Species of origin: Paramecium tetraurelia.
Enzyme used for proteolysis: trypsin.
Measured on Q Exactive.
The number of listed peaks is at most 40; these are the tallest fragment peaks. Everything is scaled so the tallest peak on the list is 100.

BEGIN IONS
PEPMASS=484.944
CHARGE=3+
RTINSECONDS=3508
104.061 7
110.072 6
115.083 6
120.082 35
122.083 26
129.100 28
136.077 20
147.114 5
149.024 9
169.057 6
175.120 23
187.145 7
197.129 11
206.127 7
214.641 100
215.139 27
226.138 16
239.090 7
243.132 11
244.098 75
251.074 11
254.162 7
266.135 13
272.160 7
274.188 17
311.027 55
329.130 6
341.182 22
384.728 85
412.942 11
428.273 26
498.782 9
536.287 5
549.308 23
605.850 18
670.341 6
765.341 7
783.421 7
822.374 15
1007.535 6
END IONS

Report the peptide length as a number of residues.
It contains 12 residues.

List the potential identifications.
ELLTLDPKDPRR
Estimated probability: 99%
Lower-ranked matches: none

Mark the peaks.
175.12: y1 +R, 428.27: y3 +PR, 214.64: y3^2, 384.73: y6^2 +PKD, 498.78: y8^2 +LD, 549.31: y9^2 +T, 605.85: y10^2 +L, 243.13: b2 +EL, 206.13: y3-NH3^2, 1007.54: b9-H2O, 215.14: a2, 254.16: internal-PR, 341.18: internal-DPK

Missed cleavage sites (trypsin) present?
Cleavage did not occur after K8 and R11; the total is 2.

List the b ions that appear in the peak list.
b2.

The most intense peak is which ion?
m/z 214.641 is due to y3^2, that is, the last 3 residues (PRR), charge 2+.

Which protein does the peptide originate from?
Small ribosomal subunit protein uS4 (GSPATT00000232001, Q6BFU7), residues 58 to 69 (shared; other genes: 1).